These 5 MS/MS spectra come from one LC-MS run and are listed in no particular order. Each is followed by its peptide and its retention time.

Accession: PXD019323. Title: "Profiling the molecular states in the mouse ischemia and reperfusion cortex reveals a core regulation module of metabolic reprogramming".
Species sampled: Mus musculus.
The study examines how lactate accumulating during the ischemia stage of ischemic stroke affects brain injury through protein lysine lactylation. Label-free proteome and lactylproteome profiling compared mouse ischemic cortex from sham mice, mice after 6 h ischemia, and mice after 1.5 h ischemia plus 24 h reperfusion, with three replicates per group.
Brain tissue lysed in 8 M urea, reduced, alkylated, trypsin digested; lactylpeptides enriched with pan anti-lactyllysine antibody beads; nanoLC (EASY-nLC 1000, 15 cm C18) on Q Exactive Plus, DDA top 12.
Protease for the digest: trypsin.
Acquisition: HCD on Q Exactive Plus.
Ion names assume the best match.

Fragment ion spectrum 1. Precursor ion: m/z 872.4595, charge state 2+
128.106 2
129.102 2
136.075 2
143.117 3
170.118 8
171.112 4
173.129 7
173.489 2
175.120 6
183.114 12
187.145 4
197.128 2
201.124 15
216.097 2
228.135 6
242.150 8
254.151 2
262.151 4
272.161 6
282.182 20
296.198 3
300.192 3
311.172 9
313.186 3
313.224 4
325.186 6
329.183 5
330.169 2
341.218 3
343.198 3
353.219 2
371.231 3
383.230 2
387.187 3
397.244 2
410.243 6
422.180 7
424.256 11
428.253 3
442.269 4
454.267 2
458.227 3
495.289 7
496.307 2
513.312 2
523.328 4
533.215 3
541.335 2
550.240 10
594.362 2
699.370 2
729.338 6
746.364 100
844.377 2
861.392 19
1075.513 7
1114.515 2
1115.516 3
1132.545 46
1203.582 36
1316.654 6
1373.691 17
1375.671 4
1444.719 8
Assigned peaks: 143.117 -> internal VA-28, 171.112 -> internal VA, 173.129 -> a2, 175.120 -> y1, 183.114 -> b2-18, 197.128 -> internal PV, 201.124 -> b2, 228.135 -> internal VQ, 242.150 -> internal AGL, 262.151 -> y2, 272.161 -> internal GK[hydroxyisobutyryl], 282.182 -> b3-18, 300.192 -> b3, 313.186 -> internal AGLA, 325.186 -> internal PVQ, 329.183 -> internal TVAG, 330.169 -> internal K[hydroxyisobutyryl]D, 341.218 -> internal VAGL, 343.198 -> internal AGK[hydroxyisobutyryl], 353.219 -> b4-18, 371.231 -> b4, 387.187 -> internal GK[hydroxyisobutyryl]D, 410.243 -> b5-18, 422.180 -> y3, 428.253 -> b5, 442.269 -> b9^2+, 458.227 -> internal AGK[hydroxyisobutyryl]D, 523.328 -> b6-18, 533.215 -> y4-17, 541.335 -> b6, 550.240 -> y4, 594.362 -> b7-18, 729.338 -> y6-17, 746.364 -> y6, 844.377 -> y7-17, 861.392 -> y7, 1075.513 -> y8, 1115.516 -> y9-17, 1132.545 -> y9, 1203.582 -> y10, 1316.654 -> y11, 1373.691 -> y12, 1444.719 -> y13
Interpretation: VTVAGLAGK[hydroxyisobutyryl]DPVQC[Carbamidomethyl]SR - 90%
Elution time: 26.3 minutes

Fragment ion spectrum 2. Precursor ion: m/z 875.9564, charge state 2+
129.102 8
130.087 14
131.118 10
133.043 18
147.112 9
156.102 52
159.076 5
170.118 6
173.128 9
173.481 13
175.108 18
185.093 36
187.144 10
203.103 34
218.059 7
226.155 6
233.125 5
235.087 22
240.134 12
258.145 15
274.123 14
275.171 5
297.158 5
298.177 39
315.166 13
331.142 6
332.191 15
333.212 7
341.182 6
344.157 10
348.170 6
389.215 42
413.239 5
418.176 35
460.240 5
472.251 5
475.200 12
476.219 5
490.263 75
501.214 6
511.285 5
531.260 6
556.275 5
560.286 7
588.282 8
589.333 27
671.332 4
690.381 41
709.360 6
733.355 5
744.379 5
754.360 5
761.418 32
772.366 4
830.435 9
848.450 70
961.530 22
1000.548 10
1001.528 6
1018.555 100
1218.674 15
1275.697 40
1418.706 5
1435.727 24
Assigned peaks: 129.102 -> y1-18, 130.087 -> y1-17, 133.043 -> imm(C(cam)), 147.112 -> y1, 159.076 -> internal SA, 175.108 -> a2, 185.093 -> b2-18, 203.103 -> b2, 218.059 -> internal C[Carbamidomethyl]G, 258.145 -> y2-17, 274.123 -> internal IC[Carbamidomethyl], 275.171 -> y2, 298.177 -> b3-18, 315.166 -> y3-17, 331.142 -> internal IC[Carbamidomethyl]G, 332.191 -> y3, 344.157 -> internal TGGQ, 389.215 -> y4, 418.176 -> internal C[Carbamidomethyl]GK[Lactyl], 472.251 -> y5-18, 475.200 -> internal C[Carbamidomethyl]GK[Lactyl]G, 476.219 -> b4, 490.263 -> y5, 531.260 -> internal IC[Carbamidomethyl]GK[Lactyl], 589.333 -> y6, 690.381 -> y7, 709.360 -> y14-18^2+, 733.355 -> b6, 761.418 -> y8, 772.366 -> b7-18, 830.435 -> y9-18, 848.450 -> y9, 961.530 -> y10, 1000.548 -> y11-18, 1001.528 -> y11-17, 1018.555 -> y11, 1218.674 -> y12, 1275.697 -> y13, 1418.706 -> y14-17, 1435.727 -> y14
Interpretation: TTIC[Carbamidomethyl]GK[Lactyl]GLSATVTGGQK - 90%
Elution time: 21.4 minutes

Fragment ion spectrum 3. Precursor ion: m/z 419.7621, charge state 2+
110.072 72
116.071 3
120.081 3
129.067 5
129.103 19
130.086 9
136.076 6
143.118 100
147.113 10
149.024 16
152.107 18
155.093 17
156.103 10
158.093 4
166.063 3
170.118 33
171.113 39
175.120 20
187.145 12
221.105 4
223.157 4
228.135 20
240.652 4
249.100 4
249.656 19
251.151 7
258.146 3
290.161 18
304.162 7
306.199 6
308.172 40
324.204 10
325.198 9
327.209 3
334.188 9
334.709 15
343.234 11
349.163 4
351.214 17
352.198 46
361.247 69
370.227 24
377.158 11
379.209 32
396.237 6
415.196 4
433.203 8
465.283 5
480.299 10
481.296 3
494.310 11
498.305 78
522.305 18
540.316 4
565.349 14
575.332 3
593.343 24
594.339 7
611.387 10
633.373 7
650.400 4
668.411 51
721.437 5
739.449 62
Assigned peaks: 110.072 -> imm(H), 129.067 -> internal AG, 129.103 -> y1-18, 130.086 -> y1-17, 143.118 -> a2, 147.113 -> y1, 171.113 -> b2, 223.157 -> internal IH-28, 228.135 -> b3, 251.151 -> internal IH, 306.199 -> y4^2+, 308.172 -> internal GIH, 324.204 -> internal HK[hydroxyisobutyryl]-28, 334.709 -> y5^2+, 343.234 -> y2-18, 352.198 -> internal HK[hydroxyisobutyryl], 361.247 -> y2, 370.227 -> y6^2+, 379.209 -> internal AGIH, 465.283 -> internal IHK[hydroxyisobutyryl], 498.305 -> y3, 522.305 -> internal GIHK[hydroxyisobutyryl], 611.387 -> y4, 668.411 -> y5, 739.449 -> y6
Interpretation: VAGIHK[hydroxyisobutyryl]K - 90%
Elution time: 7.1 minutes

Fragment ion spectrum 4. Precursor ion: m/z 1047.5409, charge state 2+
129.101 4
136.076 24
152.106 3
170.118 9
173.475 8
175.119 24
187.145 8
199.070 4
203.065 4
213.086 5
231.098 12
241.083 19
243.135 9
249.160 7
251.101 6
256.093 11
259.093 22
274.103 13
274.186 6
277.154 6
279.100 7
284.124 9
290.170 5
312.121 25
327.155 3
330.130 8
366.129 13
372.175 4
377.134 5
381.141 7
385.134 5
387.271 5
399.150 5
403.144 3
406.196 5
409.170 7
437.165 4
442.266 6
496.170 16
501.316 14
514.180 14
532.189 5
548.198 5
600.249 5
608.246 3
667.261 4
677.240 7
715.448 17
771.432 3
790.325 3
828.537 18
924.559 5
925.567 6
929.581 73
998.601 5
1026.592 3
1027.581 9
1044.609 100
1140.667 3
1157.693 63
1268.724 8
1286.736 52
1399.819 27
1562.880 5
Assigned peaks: 136.076 -> imm(Y), 175.119 -> y1, 203.065 -> internal SD, 231.098 -> a2, 241.083 -> b2-18, 243.135 -> internal LE, 249.160 -> internal YL-28, 251.101 -> internal DY-28, 256.093 -> internal ASD-18, 259.093 -> b2, 274.103 -> internal ASD, 274.186 -> y2, 277.154 -> internal YL, 279.100 -> internal DY, 312.121 -> b3-18, 330.130 -> b3, 366.129 -> internal SDY, 387.271 -> y3, 399.150 -> b4-18, 403.144 -> internal EASD, 406.196 -> internal YLE, 437.165 -> internal ASDY, 442.266 -> internal IK[hydroxyisobutyryl]N, 501.316 -> y4, 514.180 -> b5-18, 532.189 -> b5, 677.240 -> b6-18, 715.448 -> y5, 790.325 -> b7-18, 828.537 -> y6, 929.581 -> y7, 1026.592 -> y8-18, 1027.581 -> y8-17, 1044.609 -> y8, 1140.667 -> y9-17, 1157.693 -> y9, 1268.724 -> y10-18, 1286.736 -> y10, 1399.819 -> y11, 1562.880 -> y12
Interpretation: EEASDYLELDTIK[hydroxyisobutyryl]NLVR - 90%
Elution time: 42.3 minutes

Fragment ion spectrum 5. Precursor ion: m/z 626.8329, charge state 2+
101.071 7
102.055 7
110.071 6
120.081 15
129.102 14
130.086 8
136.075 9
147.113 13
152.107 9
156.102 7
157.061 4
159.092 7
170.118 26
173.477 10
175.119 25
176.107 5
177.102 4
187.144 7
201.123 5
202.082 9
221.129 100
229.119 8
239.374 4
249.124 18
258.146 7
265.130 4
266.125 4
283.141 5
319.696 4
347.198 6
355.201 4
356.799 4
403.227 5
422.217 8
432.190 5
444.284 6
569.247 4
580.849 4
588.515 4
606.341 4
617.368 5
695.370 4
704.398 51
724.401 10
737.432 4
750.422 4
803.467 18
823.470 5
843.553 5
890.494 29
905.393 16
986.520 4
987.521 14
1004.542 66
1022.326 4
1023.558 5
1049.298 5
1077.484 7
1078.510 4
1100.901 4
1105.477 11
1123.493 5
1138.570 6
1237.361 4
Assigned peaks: 120.081 -> imm(F), 175.119 -> y1, 201.123 -> internal ID-28, 202.082 -> internal NS, 221.129 -> a2, 229.119 -> internal ID, 249.124 -> b2, 403.227 -> y3, 432.190 -> b4-18, 617.368 -> y4, 704.398 -> y5, 803.467 -> y6, 890.494 -> y7, 986.520 -> y8-18, 987.521 -> y8-17, 1004.542 -> y8
Interpretation: TFNSVSK[hydroxyisobutyryl]IDR - 90%
Elution time: 19.4 minutes